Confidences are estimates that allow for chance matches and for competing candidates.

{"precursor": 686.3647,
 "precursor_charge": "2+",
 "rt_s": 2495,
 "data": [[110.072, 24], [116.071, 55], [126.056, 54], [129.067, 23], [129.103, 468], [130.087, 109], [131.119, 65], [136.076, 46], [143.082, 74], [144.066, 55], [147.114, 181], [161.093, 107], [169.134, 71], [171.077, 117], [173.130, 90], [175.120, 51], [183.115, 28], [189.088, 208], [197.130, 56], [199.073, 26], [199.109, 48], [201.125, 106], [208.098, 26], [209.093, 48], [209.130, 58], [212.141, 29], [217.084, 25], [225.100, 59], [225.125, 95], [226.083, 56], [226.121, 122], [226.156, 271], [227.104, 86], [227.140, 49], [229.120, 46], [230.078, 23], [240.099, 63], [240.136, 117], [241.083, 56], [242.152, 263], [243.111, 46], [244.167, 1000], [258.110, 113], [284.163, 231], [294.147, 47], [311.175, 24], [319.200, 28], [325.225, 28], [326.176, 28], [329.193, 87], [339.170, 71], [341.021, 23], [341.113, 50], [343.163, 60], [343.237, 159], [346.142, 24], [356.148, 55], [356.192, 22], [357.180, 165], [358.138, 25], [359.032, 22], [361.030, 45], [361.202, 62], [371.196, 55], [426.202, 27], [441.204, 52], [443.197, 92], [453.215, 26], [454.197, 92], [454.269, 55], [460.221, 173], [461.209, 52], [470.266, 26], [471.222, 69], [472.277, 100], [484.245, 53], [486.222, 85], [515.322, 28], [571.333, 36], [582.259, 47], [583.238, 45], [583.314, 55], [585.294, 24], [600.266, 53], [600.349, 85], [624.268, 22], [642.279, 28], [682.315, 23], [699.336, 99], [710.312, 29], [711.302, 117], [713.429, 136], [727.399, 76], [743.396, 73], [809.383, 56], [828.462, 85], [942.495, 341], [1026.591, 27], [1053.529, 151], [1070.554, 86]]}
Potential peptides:
1. TSLQNDLQEVPK: very strong
Theoretical neutral mass: 1370.7042 Da; Error: +7.8 ppm; Intensity explained: 51%; Protein match: Spartin (SPART, Q8N0X7); Protein positions: 101-112; Protein's organism: Homo sapiens; Precursor neutral mass: 1370.715 Da; Residues whose order the peaks leave open: T1-S2, N5-D6, L7-Q8
Annotation:
147.114,y1
244.167,y2
343.237,y3
472.277,y4
713.429,y6
942.495,y8
1070.554,y9
189.088,b2
129.103,y1-H2O
130.087,y1-NH3
226.156,y2-H2O
227.140,y2-NH3
325.225,y3-H2O
454.269,y4-H2O
583.314,y5-NH3
1053.529,y9-NH3
171.077,b2-H2O
284.163,b3-H2O
642.279,b6-NH3
161.093,a2
326.176,int(EVP)
343.163,int(NDL)
357.180,int(DLQ)
358.138,int(QND)
371.196,int(LQE)
470.266,int(LQEV)
471.222,int(LQND)
486.222,int(DLQE)

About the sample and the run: Sample from Homo sapiens. The peptide ions were fragmented by HCD.